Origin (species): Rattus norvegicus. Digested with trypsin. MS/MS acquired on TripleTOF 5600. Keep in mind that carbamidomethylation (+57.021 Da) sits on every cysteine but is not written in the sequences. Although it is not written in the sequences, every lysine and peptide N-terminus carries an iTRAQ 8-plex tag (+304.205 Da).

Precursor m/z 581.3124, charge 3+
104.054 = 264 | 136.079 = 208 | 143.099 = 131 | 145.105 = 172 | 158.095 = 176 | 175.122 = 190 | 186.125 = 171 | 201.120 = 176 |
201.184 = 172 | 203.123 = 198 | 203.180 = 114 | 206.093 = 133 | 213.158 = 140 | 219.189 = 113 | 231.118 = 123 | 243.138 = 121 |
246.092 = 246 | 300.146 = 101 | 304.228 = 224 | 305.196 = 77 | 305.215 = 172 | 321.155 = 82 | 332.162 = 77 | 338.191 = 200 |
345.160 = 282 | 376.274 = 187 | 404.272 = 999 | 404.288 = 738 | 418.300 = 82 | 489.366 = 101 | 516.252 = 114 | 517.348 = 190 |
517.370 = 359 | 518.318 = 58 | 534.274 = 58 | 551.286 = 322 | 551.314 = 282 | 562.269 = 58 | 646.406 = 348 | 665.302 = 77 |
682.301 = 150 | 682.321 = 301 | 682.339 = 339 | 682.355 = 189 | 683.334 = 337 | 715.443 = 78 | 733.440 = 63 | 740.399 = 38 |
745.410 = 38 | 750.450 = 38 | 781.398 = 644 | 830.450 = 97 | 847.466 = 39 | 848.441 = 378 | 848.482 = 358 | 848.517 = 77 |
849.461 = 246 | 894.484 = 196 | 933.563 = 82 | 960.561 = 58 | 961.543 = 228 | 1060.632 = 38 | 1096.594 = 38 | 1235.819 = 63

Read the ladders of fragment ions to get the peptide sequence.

With m/z 581.3124 and charge 3+, the precursor has a neutral mass of 1740.915 Da.

y series, reading in from the C-terminus, initial value water plus a proton (19.018):
y1 175.122: +156.104 = R
y? 551.286: +376.164 = a gap of unknown composition
y? 682.339: +131.053 = M
y? 781.398: +99.059 = V
y? 894.484: +113.086 = L/I
MH+ minus the last y ion: 847.44 = a gap of unknown composition

Starting from a proton (1.007), the b series reads from the N-terminus:
b1 404.288: +403.281 = V with the terminal +304.21
b2 517.370: +113.082 = L/I
b3 646.406: +129.036 = E
b4 733.440: +87.034 = S
b5 848.482: +115.042 = D
b7 1060.632: +212.150 = tentatively L/I + V, order unknown

Partial sequence: VLESDLVM[gap 376.164]R. Any L could be I.

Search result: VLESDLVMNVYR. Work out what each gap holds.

NVY accounts for the 376.164 gap (calc. 376.175).
Whole peptide: calculated 1740.939 Da, measured 1740.915.

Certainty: 99%
Labelled peaks:
Imm-M	104.054
y1-NH3	158.095
y1	175.122
tag ion	305.215
y2-NH3	321.155
int VMN	345.160
b1	404.288
a2	489.366
b2	517.370
y4-NH3	534.274
y4	551.286
b3	646.406
y5-NH3	665.302
y5	682.339
b4	733.440
y6	781.398
b5-H2O	830.450
b5	848.482
y7	894.484
a6	933.563
b6	961.543
b7	1060.632